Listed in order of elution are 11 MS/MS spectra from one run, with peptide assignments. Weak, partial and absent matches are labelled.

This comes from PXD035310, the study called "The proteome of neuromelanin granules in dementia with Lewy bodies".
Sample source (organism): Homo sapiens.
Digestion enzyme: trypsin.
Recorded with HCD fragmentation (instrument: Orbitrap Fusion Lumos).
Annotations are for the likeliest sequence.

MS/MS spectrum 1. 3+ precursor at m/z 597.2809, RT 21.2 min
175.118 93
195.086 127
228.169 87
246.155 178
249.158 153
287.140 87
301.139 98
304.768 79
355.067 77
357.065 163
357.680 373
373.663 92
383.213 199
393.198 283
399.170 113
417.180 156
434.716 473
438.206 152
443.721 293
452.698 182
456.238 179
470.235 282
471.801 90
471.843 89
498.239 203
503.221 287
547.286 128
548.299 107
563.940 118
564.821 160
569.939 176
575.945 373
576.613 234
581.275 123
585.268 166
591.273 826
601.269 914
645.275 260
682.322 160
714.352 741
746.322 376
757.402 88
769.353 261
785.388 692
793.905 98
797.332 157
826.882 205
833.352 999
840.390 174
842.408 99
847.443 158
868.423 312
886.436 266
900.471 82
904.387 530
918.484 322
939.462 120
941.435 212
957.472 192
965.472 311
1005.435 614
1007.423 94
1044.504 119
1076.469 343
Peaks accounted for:
833.352: y7
601.269: b5
591.273: precursor-H2O 3+
714.352: b6
785.388: b7
1005.435: y9
904.387: y8
434.716: b8-H2O 2+
746.322: y6
575.945: precursor-CH4SO 3+
357.680: b6 2+
1076.469: y10
868.423: b8-H2O
443.721: b8 2+
503.221: y9 2+
393.198: b7 2+
470.235: b9-H2O 2+
886.436: b8
769.353: y7-CH4SO
645.275: y5
941.435: y9-CH4SO
826.882: y15 2+
498.239: y4
383.213: y3
957.472: b9
452.698: y8 2+
246.155: y2
840.390: y8-CH4SO
682.322: y6-CH4SO
417.180: y7 2+
438.206: b4
195.086: b2
581.275: y5-CH4SO
939.462: b9-H2O
1044.504: b10
301.139: b5 2+
175.118: y1
373.663: y6 2+
Call: HGSK(fo)YLATASTM(ox)DHAR
Estimated probability: 85%
Lower-ranked matches: HGS(fo)KYLATASTM(ox)DHAR [5%]
Same sequence; the site is what is uncertain.
Modified residues: formylation on K4 and oxidation on M12; Measured neutral mass: 1788.821 Da

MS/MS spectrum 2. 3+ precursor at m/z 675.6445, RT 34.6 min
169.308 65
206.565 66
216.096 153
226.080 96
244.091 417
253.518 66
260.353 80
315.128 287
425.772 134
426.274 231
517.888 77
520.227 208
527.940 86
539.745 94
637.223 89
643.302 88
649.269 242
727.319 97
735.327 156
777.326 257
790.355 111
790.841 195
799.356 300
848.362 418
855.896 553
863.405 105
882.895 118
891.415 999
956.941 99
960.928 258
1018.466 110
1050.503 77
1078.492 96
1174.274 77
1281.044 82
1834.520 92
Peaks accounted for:
891.415: y16 2+
855.896: y15 2+
848.362: y7
244.091: b2
799.356: y14 2+
315.128: b3
777.326: y6
649.269: y5
520.227: y4
790.841: y14-NH3 2+
735.327: y13 2+
216.096: a2
882.895: y16-NH3 2+
790.355: y14-H2O 2+
1018.466: y9
1078.492: b10
226.080: b2-H2O
539.745: b10 2+
Call: NEAIQAAH(cam)DAVAQEGQC(cam)R
Estimated probability: 55%
Lower-ranked matches: NEAIQAAHD(cam)AVAQEGQC(cam)R [15%]
Same sequence; the site is what is uncertain.
Measured neutral mass: 2023.912 Da

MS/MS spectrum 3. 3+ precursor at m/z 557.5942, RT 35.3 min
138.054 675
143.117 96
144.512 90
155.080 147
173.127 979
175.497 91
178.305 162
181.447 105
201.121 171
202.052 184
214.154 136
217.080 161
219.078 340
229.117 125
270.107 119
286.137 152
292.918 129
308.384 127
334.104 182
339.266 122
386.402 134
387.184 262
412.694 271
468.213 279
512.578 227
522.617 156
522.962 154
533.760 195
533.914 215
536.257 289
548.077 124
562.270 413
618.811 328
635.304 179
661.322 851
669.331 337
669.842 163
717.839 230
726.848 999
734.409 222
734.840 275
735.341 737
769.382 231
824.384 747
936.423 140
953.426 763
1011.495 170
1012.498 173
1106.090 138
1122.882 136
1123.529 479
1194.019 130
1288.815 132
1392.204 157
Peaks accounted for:
726.848: y12 2+
661.322: y5
953.426: y7
824.384: y6
1123.529: y9
562.270: y9 2+
219.078: b2
669.331: y11 2+
618.811: y10 2+
536.257: precursor-CH4SO 3+
468.213: y7-H2O 2+
412.694: y6 2+
387.184: int. DTLG
717.839: y12-H2O 2+
533.914: y13 3+
533.760: y8 2+
334.104: b3
217.080: int. DT
155.080: b2-CH4SO
270.107: b3-CH4SO
Call: AM(ox)DTLGIEYGDK(cam)ER
Estimated probability: 30%
Lower-ranked matches: AM(ox)DTLGIEYGD(cam)KER [25%]; AM(ox)DTLGIEYGDKE(cam)R [20%]
Same sequence; the site is what is uncertain.
Measured neutral mass: 1669.761 Da

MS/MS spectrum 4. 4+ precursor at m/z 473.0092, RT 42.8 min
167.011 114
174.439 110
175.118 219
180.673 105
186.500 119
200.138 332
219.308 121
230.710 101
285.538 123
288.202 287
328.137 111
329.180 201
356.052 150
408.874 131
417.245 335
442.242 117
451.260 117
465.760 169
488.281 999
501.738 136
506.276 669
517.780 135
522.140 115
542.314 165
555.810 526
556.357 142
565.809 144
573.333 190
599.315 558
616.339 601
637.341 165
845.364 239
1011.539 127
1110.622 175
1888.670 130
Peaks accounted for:
488.281: y4
506.276: b9 2+
616.339: y5
599.315: y5-NH3
555.810: b10 2+
417.245: y3
200.138: b2
288.202: y2
175.118: y1
329.180: b3
637.341: b11 2+
1011.539: b9
Call: AKEPTK(cam)LADVYQAELR
Estimated probability: 35%
Lower-ranked matches: AKEPTKLAD(cam)VYQAELR [30%]
Same sequence; the site is what is uncertain.
Measured neutral mass: 1888.008 Da

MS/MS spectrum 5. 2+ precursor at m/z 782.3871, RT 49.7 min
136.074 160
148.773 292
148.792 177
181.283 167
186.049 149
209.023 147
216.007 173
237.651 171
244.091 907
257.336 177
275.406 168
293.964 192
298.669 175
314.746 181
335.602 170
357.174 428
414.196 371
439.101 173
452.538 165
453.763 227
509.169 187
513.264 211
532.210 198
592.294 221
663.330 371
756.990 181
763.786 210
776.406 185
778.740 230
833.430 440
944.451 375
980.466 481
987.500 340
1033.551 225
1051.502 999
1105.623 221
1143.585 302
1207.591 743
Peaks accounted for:
1051.502: y11
244.091: b2
1207.591: y13
980.466: y10
833.430: y9
357.174: b3
414.196: b4
663.330: y7
987.500: y11-CH4SO
592.294: y6
513.264: b5
776.406: y8
Call: (cam)-ADIGVAM(ox)GIAGSDVSK
Estimated probability: 70%
Measured neutral mass: 1562.760 Da

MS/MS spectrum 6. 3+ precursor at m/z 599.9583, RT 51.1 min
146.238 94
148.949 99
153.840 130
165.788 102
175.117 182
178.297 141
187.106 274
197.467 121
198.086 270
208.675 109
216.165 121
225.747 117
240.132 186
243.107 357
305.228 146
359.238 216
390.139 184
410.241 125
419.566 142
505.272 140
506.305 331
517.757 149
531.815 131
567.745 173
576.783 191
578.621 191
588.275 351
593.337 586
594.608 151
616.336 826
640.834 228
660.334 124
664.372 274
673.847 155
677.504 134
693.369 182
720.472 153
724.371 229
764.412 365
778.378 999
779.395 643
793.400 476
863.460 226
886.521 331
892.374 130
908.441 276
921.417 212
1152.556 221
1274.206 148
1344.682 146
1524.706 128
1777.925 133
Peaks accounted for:
778.378: y13 2+
779.395: y7
593.337: y5
243.107: b2
506.305: y4
908.441: y8
664.372: y6
640.834: y11 2+
1152.556: y10
359.238: y3
576.783: y10 2+
578.621: precursor-CH4SO 3+
390.139: b3
175.117: y1
567.745: b9 2+
Call: (cam)-GQM(ox)QKPFEDASFALR
Estimated probability: 70%
Measured neutral mass: 1796.853 Da

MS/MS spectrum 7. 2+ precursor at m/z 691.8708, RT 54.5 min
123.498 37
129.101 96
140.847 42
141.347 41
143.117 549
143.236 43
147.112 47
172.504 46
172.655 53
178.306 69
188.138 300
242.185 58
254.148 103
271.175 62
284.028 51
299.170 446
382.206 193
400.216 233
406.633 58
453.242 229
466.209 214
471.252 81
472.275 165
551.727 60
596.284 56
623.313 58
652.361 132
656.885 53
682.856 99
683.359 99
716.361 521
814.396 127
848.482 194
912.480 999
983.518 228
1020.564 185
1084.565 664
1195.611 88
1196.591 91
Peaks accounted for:
912.480: y8
1084.565: y10
143.117: a1
716.361: y6
299.170: b2
400.216: b3
453.242: b4-H2O
983.518: y9
848.482: y8-CH4SO
382.206: b3-H2O
1020.564: y10-CH4SO
472.275: y4
652.361: y6-CH4SO
683.359: precursor-NH3 2+
682.856: precursor-H2O 2+
129.101: y1-H2O
471.252: b4
271.175: a2
242.185: y2-H2O
147.112: y1
Call: (cam)-LQTAPVPM(ox)PDLK
Estimated probability: 65%
Lower-ranked matches: (cam)-LQTAPVP(ox)MPDLK [5%]
Same sequence; the site is what is uncertain.
Measured neutral mass: 1381.727 Da

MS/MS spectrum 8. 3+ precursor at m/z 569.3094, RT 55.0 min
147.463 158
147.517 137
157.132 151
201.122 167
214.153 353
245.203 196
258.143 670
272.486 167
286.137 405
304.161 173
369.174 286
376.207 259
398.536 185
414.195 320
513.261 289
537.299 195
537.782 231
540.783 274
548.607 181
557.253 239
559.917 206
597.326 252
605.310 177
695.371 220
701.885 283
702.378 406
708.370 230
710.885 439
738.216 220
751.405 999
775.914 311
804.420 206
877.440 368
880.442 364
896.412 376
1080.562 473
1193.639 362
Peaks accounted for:
751.405: y6
258.143: a2
1080.562: y9
710.885: y12 2+
702.378: y12-NH3 2+
286.137: b2
880.442: y7
1193.639: y10
414.195: b3
513.261: b4
701.885: y12-H2O 2+
540.783: y9 2+
376.207: y6 2+
597.326: y10 2+
695.371: b6-H2O
201.122: int. LS
Call: VE(cam)QVLSLEPQHELK
Estimated probability: 15%
Lower-ranked matches: (cam)-VEQVLSLEPQHELK [15%]
Same sequence; the site is what is uncertain.
Measured neutral mass: 1704.906 Da

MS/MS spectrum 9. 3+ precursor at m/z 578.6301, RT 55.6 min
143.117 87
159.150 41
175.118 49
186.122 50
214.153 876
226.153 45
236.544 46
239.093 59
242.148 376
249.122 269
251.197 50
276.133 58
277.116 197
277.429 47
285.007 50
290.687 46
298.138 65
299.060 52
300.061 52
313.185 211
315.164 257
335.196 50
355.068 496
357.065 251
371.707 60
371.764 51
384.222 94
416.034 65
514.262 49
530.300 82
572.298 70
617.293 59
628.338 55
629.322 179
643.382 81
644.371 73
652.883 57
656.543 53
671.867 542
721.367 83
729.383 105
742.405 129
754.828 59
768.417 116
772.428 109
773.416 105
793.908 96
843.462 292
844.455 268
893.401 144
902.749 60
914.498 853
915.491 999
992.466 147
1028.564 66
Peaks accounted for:
671.867: y11 2+
249.122: a2
315.164: y3
277.116: b2
629.322: y5
992.466: b8
893.401: b7
742.405: y6
729.383: y12 2+
793.908: y13 2+
298.138: y3-NH3
371.707: y6 2+
617.293: b5
Call: FEDPKFEVIEK(cam)PQA
Estimated probability: 45%
Lower-ranked matches: FEDPKFEVIE(cam)KPQA [30%]
Same sequence; the site is what is uncertain.
Measured neutral mass: 1732.868 Da

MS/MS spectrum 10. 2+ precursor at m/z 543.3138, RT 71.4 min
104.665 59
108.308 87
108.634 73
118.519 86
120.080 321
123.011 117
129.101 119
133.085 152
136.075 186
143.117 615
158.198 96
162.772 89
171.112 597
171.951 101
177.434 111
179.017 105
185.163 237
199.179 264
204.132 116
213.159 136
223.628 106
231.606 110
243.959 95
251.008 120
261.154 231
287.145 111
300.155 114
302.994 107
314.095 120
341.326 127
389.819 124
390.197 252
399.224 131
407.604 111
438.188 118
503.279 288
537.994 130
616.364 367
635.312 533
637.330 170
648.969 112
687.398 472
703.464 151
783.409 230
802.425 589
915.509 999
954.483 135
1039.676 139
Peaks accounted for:
915.509: y8
143.117: a2
171.112: b2
802.425: y7
687.398: y6
616.364: y5
503.279: y4
390.197: y3
185.163: int. VL-CO
213.159: int. VL
399.224: b4
129.101: y1-H2O
204.132: y2
300.155: int. LE(cam)
Call: AVLDALLE(cam)GK
Estimated probability: 40%
Lower-ranked matches: AVLDALLEGK(cam) [30%]
Same sequence; the site is what is uncertain.
Measured neutral mass: 1084.613 Da

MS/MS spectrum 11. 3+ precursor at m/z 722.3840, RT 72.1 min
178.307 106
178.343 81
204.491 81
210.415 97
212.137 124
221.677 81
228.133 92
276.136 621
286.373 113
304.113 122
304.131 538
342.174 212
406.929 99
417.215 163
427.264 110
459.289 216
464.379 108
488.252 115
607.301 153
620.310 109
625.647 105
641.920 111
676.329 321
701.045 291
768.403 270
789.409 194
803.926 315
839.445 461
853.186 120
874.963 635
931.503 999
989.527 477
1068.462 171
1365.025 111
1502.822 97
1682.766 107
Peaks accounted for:
931.503: y18 2+
874.963: y17 2+
276.136: a2
304.131: b2
839.445: y16 2+
803.926: y15 2+
701.045: precursor-CH4SO 3+
768.403: y14 2+
459.289: y4
417.215: b3
488.252: b4
Call: (cam)-M(ox)VLAAAGGVEHQQLLDLAQK
Estimated probability: 35%
Measured neutral mass: 2164.130 Da